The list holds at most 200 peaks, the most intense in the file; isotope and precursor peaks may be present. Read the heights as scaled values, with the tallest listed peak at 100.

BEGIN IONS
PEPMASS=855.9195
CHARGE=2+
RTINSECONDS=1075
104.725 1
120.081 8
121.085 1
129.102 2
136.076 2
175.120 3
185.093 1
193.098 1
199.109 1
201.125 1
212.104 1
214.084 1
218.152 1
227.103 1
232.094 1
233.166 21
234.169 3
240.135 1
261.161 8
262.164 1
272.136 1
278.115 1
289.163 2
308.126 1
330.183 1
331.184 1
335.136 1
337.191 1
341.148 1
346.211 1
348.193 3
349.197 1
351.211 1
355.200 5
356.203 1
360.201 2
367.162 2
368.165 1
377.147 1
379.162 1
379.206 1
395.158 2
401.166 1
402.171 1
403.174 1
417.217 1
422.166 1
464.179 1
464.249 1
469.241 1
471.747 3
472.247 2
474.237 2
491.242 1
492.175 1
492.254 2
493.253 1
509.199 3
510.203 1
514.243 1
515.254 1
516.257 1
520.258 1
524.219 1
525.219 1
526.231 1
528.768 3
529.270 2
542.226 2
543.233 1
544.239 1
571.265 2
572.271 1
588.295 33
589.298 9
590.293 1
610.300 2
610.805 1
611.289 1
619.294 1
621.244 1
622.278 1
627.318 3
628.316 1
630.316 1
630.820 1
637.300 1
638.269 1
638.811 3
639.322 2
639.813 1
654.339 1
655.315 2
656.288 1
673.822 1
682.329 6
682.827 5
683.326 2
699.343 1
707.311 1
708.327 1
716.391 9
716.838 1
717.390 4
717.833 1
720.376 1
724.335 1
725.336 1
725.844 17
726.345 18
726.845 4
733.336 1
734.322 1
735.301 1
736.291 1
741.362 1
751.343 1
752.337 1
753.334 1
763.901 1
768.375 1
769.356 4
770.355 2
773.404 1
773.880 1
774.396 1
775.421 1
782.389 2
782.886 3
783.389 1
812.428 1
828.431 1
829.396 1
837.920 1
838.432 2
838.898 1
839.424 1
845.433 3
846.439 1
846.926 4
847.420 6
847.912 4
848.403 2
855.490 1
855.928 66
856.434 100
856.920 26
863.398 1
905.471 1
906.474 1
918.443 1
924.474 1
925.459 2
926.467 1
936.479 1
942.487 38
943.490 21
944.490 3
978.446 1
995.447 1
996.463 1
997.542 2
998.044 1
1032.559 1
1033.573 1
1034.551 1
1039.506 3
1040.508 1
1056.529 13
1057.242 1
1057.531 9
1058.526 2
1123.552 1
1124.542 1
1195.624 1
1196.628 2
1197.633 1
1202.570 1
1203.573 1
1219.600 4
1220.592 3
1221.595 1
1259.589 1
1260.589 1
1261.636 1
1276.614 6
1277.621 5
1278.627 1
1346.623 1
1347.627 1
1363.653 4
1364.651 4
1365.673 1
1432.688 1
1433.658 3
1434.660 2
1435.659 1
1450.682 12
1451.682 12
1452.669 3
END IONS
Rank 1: FISSGYNPEKPMANR
Confidence in the match: 99%
Modified residues: none; Molecular formula: C75H115N21O23S; Theoretical neutral mass: 1709.8195 Da; Mass error: +2.9 ppm; Backbone bonds with an ion: 14 of 14; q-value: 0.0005; Protein: Sulfite reductase, dissimilatory-type subunit beta (dsvB, P45575); Position in protein: 3-17; Measured neutral mass: 1709.824 Da
Annotated peaks: y1 at 175.120; y2 at 289.163; y3 at 360.201; y4 at 491.242; y5 at 588.295; y6 at 716.391; y7 at 845.433; y8 at 942.487; y8^2 at 471.747; y9 at 1056.529; y9^2 at 528.768; y10 at 1219.600; y10^2 at 610.300; y11 at 1276.614; y11^2 at 638.811; y12 at 1363.653; y12^2 at 682.329; y13 at 1450.682; y13^2 at 725.844; y14^2 at 782.389; b2 at 261.161; b3 at 348.193; b6 at 655.315; b7 at 769.356; b9 at 995.447; b10 at 1123.552; y2-17 at 272.136; y5-17 at 571.265; y8-18 at 924.474; y8-17 at 925.459; y9-17 at 1039.506; y9-17^2 at 520.258; y11-17 at 1259.589; y12-17 at 1346.623; y13-17 at 1433.658; y13-18^2 at 716.838; y14-17^2 at 773.880; b3-18 at 330.183; b4-18 at 417.217; b5-18 at 474.237; b6-18 at 637.300; b7-18 at 751.343; b8-18 at 848.403; a2 at 233.166; a6 at 627.318; a7 at 741.362; int PE-28 at 199.109; int IS at 201.125; int NP at 212.104; int SSG-18 at 214.084; int PE at 227.103; int SSG at 232.094; int YN at 278.115; int SGY at 308.126; int GYN at 335.136; int PEK-18 at 337.191; int NPE at 341.148; int PEK at 355.200; int SSGY at 395.158; int SGYN at 422.166; int NPEK at 469.241; Imm-F at 120.081; Imm-Y at 136.076; Imm-F iso1 at 121.085; a2 iso1 at 234.169; b2 iso1 at 262.164; b3-18 iso1 at 331.184; b3 iso1 at 349.197; int PEK iso1 at 356.203; y8^2 iso1 at 472.247; y9^2 iso1 at 529.270; y5-17 iso1 at 572.271; y5 iso1 at 589.298; y10^2 iso1 at 610.805; a6 iso1 at 628.316; y12^2 iso1 at 682.827; y12^2 iso2 at 683.326; y6 iso1 at 717.390; y13^2 iso1 at 726.345; y13^2 iso2 at 726.845; b7 iso1 at 770.355; y14^2 iso1 at 782.886; y14^2 iso2 at 783.389; y7 iso1 at 846.439; y8-17 iso1 at 926.467; y8 iso1 at 943.490; y8 iso2 at 944.490; y9-17 iso1 at 1040.508; y9 iso1 at 1057.531; y9 iso2 at 1058.526; y11-17 iso1 at 1260.589; y11 iso1 at 1277.621; y11 iso2 at 1278.627; y12-17 iso1 at 1347.627; y12 iso1 at 1364.651; y13-17 iso1 at 1434.660; y13-17 iso2 at 1435.659; y13 iso1 at 1451.682

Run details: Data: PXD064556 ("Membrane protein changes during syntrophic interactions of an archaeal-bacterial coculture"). Species in the dataset: Nitratidesulfovibrio vulgaris str. Hildenborough and Methanococcus maripaludis S2. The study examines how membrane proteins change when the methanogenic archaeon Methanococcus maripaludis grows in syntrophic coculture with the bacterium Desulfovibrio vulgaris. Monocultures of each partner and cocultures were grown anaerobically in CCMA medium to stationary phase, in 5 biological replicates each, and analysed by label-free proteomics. Sample conditions: material: whole cells; medium: CCMA medium, anaerobic, 37 °C; time: stationary phase. Digested with trypsin. Data were collected with HCD fragmentation on Orbitrap Exploris 480.